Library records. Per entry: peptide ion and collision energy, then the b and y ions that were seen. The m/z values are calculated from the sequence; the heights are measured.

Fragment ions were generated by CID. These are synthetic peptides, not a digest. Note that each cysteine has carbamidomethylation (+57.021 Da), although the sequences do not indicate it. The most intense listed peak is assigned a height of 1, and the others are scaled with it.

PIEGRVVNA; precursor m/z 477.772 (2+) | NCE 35
peak 204.098 I=0.09 y2 / peak 211.144 I=0.25 b2 / peak 303.166 I=0.02 y3 / peak 326.692 I=0.02 b6(2+)
peak 340.187 I=0.10 b3 / peak 376.227 I=0.07 b7(2+) / peak 397.208 I=0.01 b4 / peak 429.246 I=0.03 y8(2+)
peak 433.248 I=0.48 b8(2+) / peak 553.309 I=0.02 b5 / peak 558.336 I=0.01 y5 / peak 615.357 I=0.22 y6
peak 652.378 I=0.05 b6 / peak 744.400 I=1.00 y7 / peak 751.446 I=0.25 b7 / peak 857.484 I=0.09 y8

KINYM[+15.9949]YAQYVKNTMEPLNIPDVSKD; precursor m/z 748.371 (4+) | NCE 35
peak 262.140 I=0.02 y2 / peak 330.664 I=0.06 y6(2+) / peak 349.172 I=0.06 y3 / peak 387.206 I=0.02 y7(2+)
peak 448.240 I=0.01 y4 / peak 450.718 I=0.03 b7(2+) / peak 519.293 I=0.01 b4 / peak 549.295 I=0.11 y10(2+)
peak 563.267 I=0.01 y5 / peak 600.645 I=0.02 y16(3+) / peak 613.817 I=0.01 y11(2+) / peak 631.967 I=0.05 b15(3+)
peak 655.000 I=0.03 y17(3+) / peak 660.320 I=0.37 y6 / peak 664.318 I=0.07 b16(3+) / peak 666.328 I=0.04 b5
peak 697.686 I=0.03 y18(3+) / peak 702.013 I=0.07 b17(3+) / peak 709.860 I=0.04 b11(2+) / peak 721.365 I=0.07 y19(3+)
peak 729.861 I=0.16 y13(2+) / peak 740.027 I=0.04 b18(3+) / peak 773.404 I=0.05 y7 / peak 775.719 I=0.02 y20(3+)
peak 777.722 I=1.00 b19(3+) / peak 810.073 I=0.02 b20(3+) / peak 817.406 I=0.01 b13(2+) / peak 824.731 I=0.01 y21(3+)
peak 829.391 I=0.02 b6 / peak 848.415 I=0.02 b21(3+) / peak 850.930 I=0.01 y15(2+) / peak 881.438 I=0.11 b22(3+)
peak 882.926 I=0.06 b14(2+) / peak 887.447 I=0.09 y8 / peak 900.428 I=0.01 b7 / peak 910.449 I=0.06 b23(3+)
peak 917.100 I=0.02 y23(3+) / peak 947.447 I=0.26 b15(2+) / peak 953.147 I=0.05 b24(3+) / peak 954.794 I=0.03 y24(3+)
peak 981.996 I=0.03 y17(2+) / peak 995.974 I=0.01 b16(2+) / peak 1000.531 I=0.02 y9 / peak 1028.487 I=0.01 b8
peak 1046.025 I=0.06 y18(2+) / peak 1052.516 I=0.05 b17(2+) / peak 1097.584 I=0.02 y10 / peak 1109.537 I=0.08 b18(2+)
peak 1166.079 I=0.14 b19(2+)

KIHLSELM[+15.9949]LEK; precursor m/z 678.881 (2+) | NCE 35
peak 242.186 I=0.03 b2 / peak 276.155 I=0.06 y2 / peak 379.245 I=0.07 b3 / peak 389.239 I=0.06 y3
peak 484.765 I=0.06 b8(2+) / peak 492.329 I=0.14 b4 / peak 536.275 I=0.04 y4 / peak 541.307 I=0.07 b9(2+)
peak 558.292 I=1.00 y9(2+) / peak 579.361 I=0.06 b5 / peak 605.829 I=0.13 b10(2+) / peak 614.834 I=0.33 y10(2+)
peak 649.359 I=0.14 y5 / peak 708.404 I=0.04 b6 / peak 778.401 I=0.09 y6 / peak 821.488 I=0.06 b7
peak 865.434 I=0.47 y7 / peak 968.523 I=0.06 b8 / peak 978.518 I=0.34 y8 / peak 1081.607 I=0.07 b9
peak 1115.577 I=0.19 y9 / peak 1210.650 I=0.13 b10 / peak 1228.661 I=0.09 y10

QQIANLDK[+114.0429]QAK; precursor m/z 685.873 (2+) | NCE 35
peak 218.150 I=0.07 y2 / peak 257.124 I=0.13 b2 / peak 346.208 I=0.16 y3 / peak 352.190 I=0.09 y5(2+)
peak 370.208 I=0.13 b3 / peak 408.732 I=0.02 y6(2+) / peak 441.246 I=0.07 b4 / peak 465.754 I=0.05 y7(2+)
peak 501.272 I=0.35 y8(2+) / peak 555.289 I=0.03 b5 / peak 557.814 I=0.51 y9(2+) / peak 588.346 I=0.74 y4
peak 612.820 I=0.11 b10(2+) / peak 621.844 I=0.03 y10(2+) / peak 668.373 I=0.97 b6 / peak 703.373 I=0.82 y5
peak 783.400 I=0.13 b7 / peak 816.457 I=0.59 y6 / peak 930.500 I=1.00 y7 / peak 1001.537 I=0.77 y8
peak 1025.537 I=0.06 b8 / peak 1114.621 I=0.41 y9 / peak 1153.596 I=0.02 b9 / peak 1224.633 I=0.09 b10
peak 1242.680 I=0.01 y10

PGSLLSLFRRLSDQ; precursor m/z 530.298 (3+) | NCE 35
peak 242.114 I=0.12 b3 / peak 309.664 I=0.08 y5(2+) / peak 355.198 I=0.12 b4 / peak 461.249 I=0.12 y7(2+)
peak 468.282 I=0.19 b5 / peak 486.287 I=0.12 b9(2+) / peak 561.307 I=0.77 y9(2+) / peak 618.321 I=0.54 y5
peak 620.880 I=0.08 b11(2+) / peak 668.398 I=0.04 b7 / peak 674.391 I=0.19 y11(2+) / peak 717.907 I=0.62 y12(2+)
peak 746.418 I=1.00 y13(2+)

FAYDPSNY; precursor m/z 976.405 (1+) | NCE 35
peak 296.124 I=0.04 y2 / peak 382.176 I=0.02 b3 / peak 383.156 I=0.03 y3 / peak 480.209 I=1.00 y4
peak 497.203 I=0.05 b4 / peak 594.256 I=0.04 b5 / peak 595.236 I=0.29 y5 / peak 681.288 I=0.14 b6
peak 758.299 I=0.22 y6 / peak 795.331 I=0.53 b7

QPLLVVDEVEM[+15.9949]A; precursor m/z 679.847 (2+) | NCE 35
peak 237.090 I=0.12 y2 / peak 339.203 I=0.07 b3 / peak 366.133 I=0.12 y3 / peak 452.287 I=0.32 b4
peak 465.201 I=0.12 y4 / peak 551.355 I=0.90 b5 / peak 594.244 I=0.10 y5 / peak 650.424 I=1.00 b6
peak 709.271 I=0.61 y6 / peak 765.451 I=0.15 b7 / peak 808.339 I=0.76 y7 / peak 894.493 I=0.20 b8
peak 907.408 I=0.34 y8 / peak 993.562 I=0.44 b9 / peak 1020.492 I=0.15 y9 / peak 1122.604 I=0.39 b10

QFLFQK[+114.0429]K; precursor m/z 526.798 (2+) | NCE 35
peak 276.134 I=0.28 b2 / peak 332.692 I=0.07 y4(2+) / peak 389.218 I=0.89 b3 / peak 453.745 I=0.11 b6(2+)
peak 462.769 I=0.21 y6(2+) / peak 536.287 I=0.05 b4 / peak 664.345 I=1.00 b5 / peak 777.462 I=0.42 y5
peak 906.483 I=0.13 b6 / peak 924.530 I=0.05 y6

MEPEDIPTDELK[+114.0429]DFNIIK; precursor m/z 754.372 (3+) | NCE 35
peak 261.090 I=0.04 b2 / peak 634.392 I=0.01 y5 / peak 715.297 I=0.01 b6 / peak 773.909 I=0.04 y12(2+)
peak 830.451 I=0.01 y13(2+) / peak 887.896 I=0.02 b14(2+) / peak 952.486 I=0.01 y15(2+) / peak 991.557 I=0.02 y7
peak 1001.459 I=1.00 b16(2+) / peak 1065.534 I=0.01 y17(2+)

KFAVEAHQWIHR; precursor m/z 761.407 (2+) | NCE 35
peak 276.171 I=0.04 b2 / peak 312.178 I=0.20 y2 / peak 347.208 I=0.07 b3 / peak 392.211 I=0.02 b7(2+)
peak 425.262 I=0.17 y3 / peak 438.733 I=0.01 y6(2+) / peak 446.276 I=0.09 b4 / peak 456.240 I=0.07 b8(2+)
peak 474.252 I=0.08 y7(2+) / peak 538.773 I=0.03 y8(2+) / peak 549.280 I=0.04 b9(2+) / peak 575.319 I=0.15 b5
peak 588.307 I=0.08 y9(2+) / peak 605.822 I=0.06 b10(2+) / peak 611.341 I=0.44 y4 / peak 623.826 I=0.26 y10(2+)
peak 646.356 I=0.24 b6 / peak 674.352 I=0.05 b11(2+) / peak 697.360 I=1.00 y11(2+) / peak 739.400 I=0.71 y5
peak 783.415 I=0.25 b7 / peak 876.459 I=0.59 y6 / peak 911.473 I=0.27 b8 / peak 947.496 I=0.53 y7
peak 1076.538 I=0.53 y8 / peak 1097.553 I=0.10 b9 / peak 1175.607 I=0.22 y9 / peak 1210.637 I=0.23 b10
peak 1246.644 I=0.14 y10 / peak 1347.696 I=0.21 b11 / peak 1393.712 I=0.03 y11

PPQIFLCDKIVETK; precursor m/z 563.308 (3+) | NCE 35
peak 195.113 I=0.04 b2 / peak 248.160 I=0.71 y2 / peak 295.181 I=0.01 y5(2+) / peak 323.171 I=0.08 b3
peak 359.229 I=0.14 y6(2+) / peak 377.203 I=0.04 y3 / peak 416.742 I=0.03 y7(2+) / peak 436.255 I=0.15 b4
peak 476.271 I=0.18 y4 / peak 496.758 I=0.07 y8(2+) / peak 550.284 I=0.02 b9(2+) / peak 553.300 I=0.10 y9(2+)
peak 583.324 I=0.24 b5 / peak 589.356 I=0.24 y5 / peak 606.826 I=0.23 b10(2+) / peak 626.834 I=0.17 y10(2+)
peak 656.360 I=0.12 b11(2+) / peak 683.376 I=0.13 y11(2+) / peak 696.408 I=0.45 b6 / peak 717.451 I=0.07 y6
peak 720.881 I=1.00 b12(2+) / peak 747.405 I=0.22 y12(2+) / peak 771.405 I=0.09 b13(2+) / peak 795.932 I=0.87 y13(2+)
peak 832.477 I=0.08 y7 / peak 856.439 I=0.20 b7 / peak 971.466 I=0.28 b8 / peak 992.508 I=0.04 y8
peak 1099.560 I=0.07 b9 / peak 1105.592 I=0.01 y9 / peak 1212.645 I=0.01 b10 / peak 1252.661 I=0.02 y10

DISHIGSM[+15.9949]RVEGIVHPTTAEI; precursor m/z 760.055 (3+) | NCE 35
peak 429.195 I=0.06 b8(2+) / peak 453.209 I=0.19 b4 / peak 507.245 I=0.03 b9(2+) / peak 556.779 I=0.06 b10(2+)
peak 566.293 I=0.31 b5 / peak 621.301 I=0.19 b11(2+) / peak 623.315 I=0.06 b6 / peak 631.330 I=0.53 y6
peak 633.340 I=0.08 y12(2+) / peak 649.812 I=0.17 b12(2+) / peak 706.354 I=0.36 b13(2+) / peak 710.347 I=0.42 b7
peak 711.391 I=0.11 y13(2+) / peak 768.389 I=0.08 y7 / peak 824.417 I=1.00 b15(2+) / peak 828.425 I=0.08 y15(2+)
peak 857.382 I=0.94 b8 / peak 867.457 I=0.06 y8 / peak 872.944 I=0.03 b16(2+) / peak 913.477 I=0.44 y17(2+)
peak 923.467 I=0.11 b17(2+) / peak 973.991 I=0.06 b18(2+) / peak 982.007 I=0.14 y18(2+) / peak 1009.510 I=0.19 b19(2+)
peak 1025.523 I=0.31 y19(2+) / peak 1037.563 I=0.08 y10 / peak 1074.031 I=0.56 b20(2+) / peak 1082.065 I=0.08 y20(2+)
peak 1166.605 I=0.03 y11 / peak 1510.768 I=0.06 b14